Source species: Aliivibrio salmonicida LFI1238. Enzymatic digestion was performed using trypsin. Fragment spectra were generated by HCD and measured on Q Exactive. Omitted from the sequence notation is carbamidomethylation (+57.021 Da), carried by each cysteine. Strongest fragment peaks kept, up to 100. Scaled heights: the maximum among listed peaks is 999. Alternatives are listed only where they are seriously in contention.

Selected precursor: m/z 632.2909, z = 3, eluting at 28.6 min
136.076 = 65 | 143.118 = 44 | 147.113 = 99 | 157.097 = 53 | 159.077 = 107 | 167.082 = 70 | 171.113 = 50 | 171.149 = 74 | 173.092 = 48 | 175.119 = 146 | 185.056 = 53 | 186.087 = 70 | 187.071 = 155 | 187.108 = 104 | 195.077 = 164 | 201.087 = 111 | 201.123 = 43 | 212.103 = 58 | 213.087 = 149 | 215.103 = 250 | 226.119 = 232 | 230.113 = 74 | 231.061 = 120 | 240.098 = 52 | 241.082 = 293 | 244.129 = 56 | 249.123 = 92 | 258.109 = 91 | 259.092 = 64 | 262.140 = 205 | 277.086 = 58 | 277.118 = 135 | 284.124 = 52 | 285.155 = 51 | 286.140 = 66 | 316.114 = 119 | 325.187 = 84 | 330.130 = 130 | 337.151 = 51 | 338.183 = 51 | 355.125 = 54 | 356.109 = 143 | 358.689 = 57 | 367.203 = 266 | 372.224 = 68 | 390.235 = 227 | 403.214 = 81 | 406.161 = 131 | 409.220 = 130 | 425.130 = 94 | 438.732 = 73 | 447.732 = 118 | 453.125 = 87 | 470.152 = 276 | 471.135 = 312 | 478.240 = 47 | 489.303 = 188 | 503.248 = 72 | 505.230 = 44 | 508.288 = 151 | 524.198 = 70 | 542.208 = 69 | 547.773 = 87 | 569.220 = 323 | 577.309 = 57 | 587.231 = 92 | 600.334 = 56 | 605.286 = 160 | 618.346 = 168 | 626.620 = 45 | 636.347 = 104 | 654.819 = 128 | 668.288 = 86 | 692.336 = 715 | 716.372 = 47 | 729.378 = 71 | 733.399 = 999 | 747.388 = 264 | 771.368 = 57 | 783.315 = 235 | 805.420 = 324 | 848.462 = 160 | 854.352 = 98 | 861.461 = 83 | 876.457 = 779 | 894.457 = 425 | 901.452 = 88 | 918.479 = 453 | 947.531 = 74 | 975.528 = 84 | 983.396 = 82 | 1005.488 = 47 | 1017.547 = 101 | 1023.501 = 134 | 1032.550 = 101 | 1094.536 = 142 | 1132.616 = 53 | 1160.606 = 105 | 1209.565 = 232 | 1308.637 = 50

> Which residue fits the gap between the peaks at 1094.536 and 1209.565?
Here the gap is 115.029, a match for aspartate (D) with its residue mass of 115.027.

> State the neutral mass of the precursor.
1893.851 Da, found by subtracting 1.00728 from the m/z and multiplying the difference by 3.

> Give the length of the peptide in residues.
16 residues.

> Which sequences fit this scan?
QEDDVVDAEFEEVKDK (0.99)

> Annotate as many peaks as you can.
{"894.46": "y7", "569.22": "b5-18", "471.14": "b4-17", "241.08": "b2-17", "470.15": "b4-18", "747.39": "y6", "215.10": "int(DV)", "783.32": "b7-18", "1209.57": "y10", "390.24": "y3", "262.14": "y2", "489.30": "y4", "618.35": "y5", "605.29": "y10(2+)", "187.07": "int(DA)", "356.11": "b3-17", "1094.54": "y9", "277.12": "int(EF)", "1023.50": "y8", "406.16": "int(EFE)", "330.13": "int(DDV)", "654.82": "y11(2+)", "231.06": "int(DD)", "316.11": "int(DAE)", "447.73": "y7(2+)", "201.09": "int(AE)", "159.08": "int(DA-28)", "187.11": "y3-17(2+)", "147.11": "y1", "854.35": "b8-18", "249.12": "int(EF-28)", "587.23": "b5", "258.11": "b2", "547.77": "y9(2+)", "668.29": "b6-18", "983.40": "b9-18", "230.11": "a2", "503.25": "y8-18(2+)", "729.38": "y6-18", "372.22": "y3-18", "286.14": "int(VDA)", "259.09": "int(EE)", "244.13": "y2-18", "600.33": "y5-18", "355.13": "b3-18", "240.10": "b2-18", "1308.64": "y11", "173.09": "int(AE-28)", "1005.49": "y8-18", "626.62": "precursor-17(3+)", "505.23": "int(FEEV)"}
Probable second peptide in the scan: RTYGVDLAVGQPQVAYR [z=3] - y1 175.12, y2 338.18, y3 409.22, b4 478.24, y4 508.29, b5 577.31, y5 636.35, b6 692.34, y6 733.40, b7 805.42, y7 861.46, b8 876.46, y8 918.48, b9 975.53, y9 1017.55, b10 1032.55, b11 1160.61